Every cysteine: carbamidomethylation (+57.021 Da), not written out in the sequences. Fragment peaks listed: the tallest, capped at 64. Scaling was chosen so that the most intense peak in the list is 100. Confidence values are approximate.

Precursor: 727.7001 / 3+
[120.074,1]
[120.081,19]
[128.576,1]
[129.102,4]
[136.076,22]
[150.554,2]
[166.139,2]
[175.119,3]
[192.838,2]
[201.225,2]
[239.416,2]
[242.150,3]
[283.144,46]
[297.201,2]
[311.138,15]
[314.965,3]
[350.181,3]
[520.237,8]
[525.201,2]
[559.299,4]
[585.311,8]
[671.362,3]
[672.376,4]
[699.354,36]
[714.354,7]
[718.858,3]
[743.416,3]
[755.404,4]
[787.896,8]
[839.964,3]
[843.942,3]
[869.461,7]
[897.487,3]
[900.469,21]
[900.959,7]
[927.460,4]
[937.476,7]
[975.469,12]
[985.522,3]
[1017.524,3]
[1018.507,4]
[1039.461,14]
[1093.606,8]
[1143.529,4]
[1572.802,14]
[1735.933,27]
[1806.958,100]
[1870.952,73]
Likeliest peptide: FYAGGLGSRDPVAM[Oxidation]ALQQQR
Estimated confidence: 90%
Next best: none
Formula: C94H149N29O29S
Monoisotopic mass: 2180.0797 Da
Explained intensity: 69%
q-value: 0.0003
Protein's organism: Trichoplusia ni
Order taken from the database: G4-L6, G7-M14
Fragment ions: 120.08 immonium F, 136.08 immonium Y, 175.12 y(1)+, 242.15 int LQ, 283.14 a(2)+, 311.14 b(2)+, 559.30 y(4)+, 672.38 y(5)+, 743.42 y(6)+, 897.49 y(8)-CH4SO+, 900.47 y(17)++, 927.46 y(18)-NH3++, 1017.52 y(19)++, 1093.61 y(10)-CH4SO+, 1572.80 y(14)+, 1735.93 y(17)-CH4SO+, 1806.96 y(18)-CH4SO+, 1870.95 y(18)+

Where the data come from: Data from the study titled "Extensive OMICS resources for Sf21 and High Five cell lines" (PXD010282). Species in the dataset: Spodoptera frugiperda and Trichoplusia ni. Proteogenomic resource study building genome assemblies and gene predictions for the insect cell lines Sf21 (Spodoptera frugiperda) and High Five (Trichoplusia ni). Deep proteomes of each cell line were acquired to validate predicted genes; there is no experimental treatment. Cleaved with trypsin. Peaks come from MaxQuant's processed lists, in which most multiply charged fragments are given as 1+.